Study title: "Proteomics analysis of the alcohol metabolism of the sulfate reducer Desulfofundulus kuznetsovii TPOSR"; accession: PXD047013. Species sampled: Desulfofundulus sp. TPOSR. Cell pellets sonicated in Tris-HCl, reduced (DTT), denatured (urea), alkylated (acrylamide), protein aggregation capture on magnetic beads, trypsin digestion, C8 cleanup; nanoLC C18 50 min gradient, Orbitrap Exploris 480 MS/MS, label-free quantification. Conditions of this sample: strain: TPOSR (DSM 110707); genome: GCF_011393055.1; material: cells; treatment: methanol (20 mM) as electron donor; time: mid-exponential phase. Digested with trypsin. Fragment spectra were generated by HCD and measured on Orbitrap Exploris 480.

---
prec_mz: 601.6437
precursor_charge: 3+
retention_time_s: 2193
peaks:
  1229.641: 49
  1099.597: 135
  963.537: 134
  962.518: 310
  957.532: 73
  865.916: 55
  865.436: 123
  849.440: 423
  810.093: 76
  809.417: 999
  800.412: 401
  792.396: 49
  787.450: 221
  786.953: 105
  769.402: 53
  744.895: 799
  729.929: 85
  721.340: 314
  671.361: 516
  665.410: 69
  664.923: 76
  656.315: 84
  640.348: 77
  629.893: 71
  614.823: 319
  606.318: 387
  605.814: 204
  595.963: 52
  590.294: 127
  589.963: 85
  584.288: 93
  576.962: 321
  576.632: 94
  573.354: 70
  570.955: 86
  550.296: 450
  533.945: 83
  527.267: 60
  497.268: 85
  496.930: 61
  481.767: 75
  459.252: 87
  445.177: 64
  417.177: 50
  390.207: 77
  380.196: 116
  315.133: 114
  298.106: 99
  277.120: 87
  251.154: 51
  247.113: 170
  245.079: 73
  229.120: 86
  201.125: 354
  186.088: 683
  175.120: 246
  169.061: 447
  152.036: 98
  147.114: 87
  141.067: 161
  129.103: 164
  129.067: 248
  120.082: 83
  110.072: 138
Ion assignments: 175.120 (y1+ +R), 459.252 (y3+ +FH), 606.318 (y4+ +F), 721.340 (y5+ +D), 849.440 (y6+ +K), 962.518 (y7+ +L), 481.767 (y7++), 550.296 (y8++ +H), 614.823 (y9++ +E), 671.361 (y10++ +L), 744.895 (y11++ +F), 496.930 (y11+++), 809.417 (y12++ +E), 186.088 (b2+ +GQ), 315.133 (b3+ +E), 605.814 (y9-H2O++), 800.412 (y12-H2O++), 169.061 (b2-NH3+), 298.106 (b3-NH3+), 445.177 (b4-NH3+), 590.294 (b10-H2O++), 595.963 (p-NH3+++), 277.120 (EF internal), 380.196 (LEH internal), 390.207 (EFL internal), 527.267 (FLEH internal), 110.072 (imm H), 120.082 (imm F), 497.268 (y11+++ 13C)
Sequence: GQEFLEHLKDFFHR (prob. 99%)
Modified residues: none
Formula: C84H119N23O22
Calculated mass: 1801.8900 Da
Precursor mass error: +10.7 ppm
Backbone bonds with an ion: 11 of 13
Protein match: DUF4342 domain-containing protein (SAMN02745219_00024, A0A1M6A675)
Residues: 55-68
Neutral mass: 1801.909 Da
Residues the ladder does not order: G1-Q2, F12-H13